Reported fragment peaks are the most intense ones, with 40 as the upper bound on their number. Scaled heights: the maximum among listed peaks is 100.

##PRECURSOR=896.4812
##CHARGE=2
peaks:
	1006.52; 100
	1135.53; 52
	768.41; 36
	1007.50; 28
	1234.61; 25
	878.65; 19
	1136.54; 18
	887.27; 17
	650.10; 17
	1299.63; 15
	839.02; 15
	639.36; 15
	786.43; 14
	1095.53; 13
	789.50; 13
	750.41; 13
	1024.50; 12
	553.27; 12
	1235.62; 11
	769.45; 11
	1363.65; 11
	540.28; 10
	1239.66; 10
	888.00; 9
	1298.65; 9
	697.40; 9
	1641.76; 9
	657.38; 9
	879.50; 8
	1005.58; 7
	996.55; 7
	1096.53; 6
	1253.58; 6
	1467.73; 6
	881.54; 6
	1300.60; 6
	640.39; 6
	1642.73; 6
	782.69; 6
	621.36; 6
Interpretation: FR[Label:13C(6)]QDLMNIAGTTLSSK[Label:2H(4)], probability 90%
Mods: a heavy SILAC label on R2 and a SILAC label on K16
Formula: C70[13C]6H124[2H]4N22O25S
Monoisotopic mass: 1790.9594 Da
Bonds covered: 8 of 15
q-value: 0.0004
From protein: T-complex protein 1 subunit beta (CCT2, P78371)
Location: 155-170
Organism: Homo sapiens
Order taken from the database: F1-D4, L5-N7, T12-L13
Ion assignments: 640.39 is y6, 697.40 is y7, 768.41 is y8, 881.54 is y9, 1239.66 is y12, 553.27 is b4, 1024.50 is b8, 1095.53 is b9, 1253.58 is b11, 1467.73 is b13, 1641.76 is b15, 750.41 is y8-H2O, 1006.52 is b8-H2O, 1135.53 is b10-NH3, 996.55 is a8, 887.27 is precursor-H2O(2+), 769.45 is y8 iso1, 1096.53 is b9 iso1, 1136.54 is b10-NH3 iso1, 1642.73 is b15 iso1

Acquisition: The material is from Homo sapiens. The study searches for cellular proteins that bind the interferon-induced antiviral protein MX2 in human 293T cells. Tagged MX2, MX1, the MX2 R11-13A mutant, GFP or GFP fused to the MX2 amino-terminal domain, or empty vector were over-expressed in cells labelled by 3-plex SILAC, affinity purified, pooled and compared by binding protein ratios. Experimental condition: strain: 293T; material: cell lysate; extract: streptavidin affinity purification. Peptides were generated by digestion with trypsin. Acquisition instrument: LTQ Orbitrap Velos. Expect fragment mass errors of up to 0.5 m/z.